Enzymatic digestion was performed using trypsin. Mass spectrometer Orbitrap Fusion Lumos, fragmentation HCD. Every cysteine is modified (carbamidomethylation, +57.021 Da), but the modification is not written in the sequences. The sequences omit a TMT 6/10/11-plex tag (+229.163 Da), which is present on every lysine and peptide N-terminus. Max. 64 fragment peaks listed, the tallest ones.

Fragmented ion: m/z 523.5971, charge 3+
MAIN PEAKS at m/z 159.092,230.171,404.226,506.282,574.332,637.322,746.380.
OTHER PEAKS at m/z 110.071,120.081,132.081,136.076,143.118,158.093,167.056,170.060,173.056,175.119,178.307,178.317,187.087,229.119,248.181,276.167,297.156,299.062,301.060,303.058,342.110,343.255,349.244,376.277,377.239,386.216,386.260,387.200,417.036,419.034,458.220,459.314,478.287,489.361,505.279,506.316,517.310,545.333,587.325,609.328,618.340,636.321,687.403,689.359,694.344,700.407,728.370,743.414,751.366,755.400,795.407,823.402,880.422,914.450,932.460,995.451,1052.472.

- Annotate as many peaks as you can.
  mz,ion
120.081,immonium F
158.093,y1-NH3
159.092,immonium W
173.056,int GD
175.119,y1
230.171,whole tag
276.167,y2
349.244,a1
377.239,b1
386.216,y3-H2O
387.200,y3-NH3
404.226,y3
458.220,y8-NH3++
478.287,a2
506.282,b2
517.310,y4
574.332,y5
609.328,a3
637.322,b3
689.359,y6
728.370,y7-H2O
746.380,y7
795.407,a4
823.402,b4
880.422,b5
914.450,y8-H2O
932.460,y8
995.451,b6
1052.472,b7

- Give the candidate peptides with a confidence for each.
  {"FEMWGDGLQTR": "99%"}

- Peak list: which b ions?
  b1, b2, b3, b4, b5, b6 and b7.

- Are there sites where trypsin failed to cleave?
  The peptide contains none.

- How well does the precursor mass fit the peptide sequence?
  Using the theoretical m/z of 523.5958, one obtains an error of +2.5 ppm.

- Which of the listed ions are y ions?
  y1, y2, y3, y4, y5, y6, y7 and y8.